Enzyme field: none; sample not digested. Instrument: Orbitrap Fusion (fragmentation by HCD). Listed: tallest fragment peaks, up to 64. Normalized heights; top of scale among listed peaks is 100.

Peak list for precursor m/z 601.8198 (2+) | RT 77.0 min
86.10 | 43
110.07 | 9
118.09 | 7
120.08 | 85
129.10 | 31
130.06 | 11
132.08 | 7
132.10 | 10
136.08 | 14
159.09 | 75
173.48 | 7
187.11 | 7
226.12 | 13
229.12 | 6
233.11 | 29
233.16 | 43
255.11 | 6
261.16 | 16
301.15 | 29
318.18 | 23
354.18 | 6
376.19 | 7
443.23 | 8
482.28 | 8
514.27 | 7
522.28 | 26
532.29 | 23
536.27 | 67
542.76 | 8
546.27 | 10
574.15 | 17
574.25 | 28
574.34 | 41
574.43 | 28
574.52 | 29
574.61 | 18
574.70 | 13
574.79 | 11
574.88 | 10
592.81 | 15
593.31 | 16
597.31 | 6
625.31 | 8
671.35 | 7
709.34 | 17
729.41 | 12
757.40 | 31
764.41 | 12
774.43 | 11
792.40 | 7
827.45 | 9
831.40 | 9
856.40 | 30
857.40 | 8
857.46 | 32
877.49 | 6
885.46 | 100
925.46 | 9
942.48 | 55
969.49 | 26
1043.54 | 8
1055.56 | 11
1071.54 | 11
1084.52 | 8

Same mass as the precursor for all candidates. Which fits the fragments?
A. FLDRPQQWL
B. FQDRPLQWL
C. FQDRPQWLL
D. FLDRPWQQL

Option A. How many b and y ions match? 14 for A, 8 for B, 4 for C and 10 for D.

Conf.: very high
Labelled peaks: immonium L/I (86.10) | immonium F (120.08) | y1 (132.10) | immonium W (159.09) | internal-PQ (226.12) | internal-LD (229.12) | a2 (233.16) | b2 (261.16) | y2 (318.18) | internal-PQQ (354.18) | b3 (376.19) | b7++ (443.23) | internal-LDRP (482.28) | b4 (532.29) | b8++ (536.27) | precursor-H2O++ (592.81) | precursor-NH3++ (593.31) | y5 (671.35) | a6 (729.41) | b6 (757.40) | y6 (827.45) | a7 (857.46) | b7 (885.46) | y7-NH3 (925.46) | y7 (942.48) | a8 (1043.54) | y8 (1055.56) | b8 (1071.54)
Another precursor seems to contribute: RM[Oxidation]IEYFIDV, 2+, precursor 601.30. Ions: y1 (118.09) | y2 (233.11) | b4 (546.27) | b5 (709.34) | b6 (856.40) | b7 (969.49) | b8 (1084.52)